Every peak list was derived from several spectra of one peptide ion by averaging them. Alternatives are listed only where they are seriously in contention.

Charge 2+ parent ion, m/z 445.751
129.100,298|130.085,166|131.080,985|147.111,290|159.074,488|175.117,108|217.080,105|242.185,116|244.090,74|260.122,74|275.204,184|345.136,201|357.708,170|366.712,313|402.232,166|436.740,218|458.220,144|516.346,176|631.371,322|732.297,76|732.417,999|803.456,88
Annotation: y6 732.417; a2 131.080; b2 159.074; y5 631.371; y6 2+ 366.712; y1-H2O 129.100; y1 147.111; p-H2O 2+ 436.740; internal-TDQ 345.136; y2 275.204; y4 516.346; y6-H2O 2+ 357.708; y7 2+ 402.232; y1-NH3 130.085; internal-TDQL 458.220; internal-LK 242.185; internal-TD 217.080; y7 803.456; b3 260.122; internal-DQ 244.090
Peptide call: SATDQLKK
Confidence in the match: high, 99%
Modified residues: none
Elemental formula: C37H67N11O14
Theoretical neutral mass: 889.4869 Da
Cleavages seen: 6 of 7
Organism: Escherichia coli

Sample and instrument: The origin of the sample is Escherichia coli. Fragmentation: HCD.